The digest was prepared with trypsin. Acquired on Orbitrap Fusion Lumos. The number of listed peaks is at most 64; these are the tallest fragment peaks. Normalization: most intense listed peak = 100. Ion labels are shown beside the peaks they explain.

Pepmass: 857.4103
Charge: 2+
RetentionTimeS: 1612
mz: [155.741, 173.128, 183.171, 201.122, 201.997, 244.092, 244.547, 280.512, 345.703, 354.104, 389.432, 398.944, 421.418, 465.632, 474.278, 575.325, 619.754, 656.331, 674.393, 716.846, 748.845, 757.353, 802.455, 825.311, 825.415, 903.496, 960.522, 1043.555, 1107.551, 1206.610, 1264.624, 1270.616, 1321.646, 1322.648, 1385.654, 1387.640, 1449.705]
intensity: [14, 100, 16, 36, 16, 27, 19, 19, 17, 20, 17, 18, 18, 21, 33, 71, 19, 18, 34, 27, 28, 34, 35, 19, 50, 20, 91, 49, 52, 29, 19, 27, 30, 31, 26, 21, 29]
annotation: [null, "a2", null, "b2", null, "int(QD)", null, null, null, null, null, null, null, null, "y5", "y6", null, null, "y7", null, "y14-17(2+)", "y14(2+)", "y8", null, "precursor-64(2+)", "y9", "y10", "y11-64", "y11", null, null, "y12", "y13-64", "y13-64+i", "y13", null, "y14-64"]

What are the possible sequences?
1) TVQDYM[Oxidation]GTQVTGGGRK - 0.99

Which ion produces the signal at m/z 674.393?
Assignment for m/z 674.393: y7, i.e. the last 7 residues (VTGGGRK), charge 1+.

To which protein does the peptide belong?
GldK (gldK, A5FIS8), residues 449 to 464.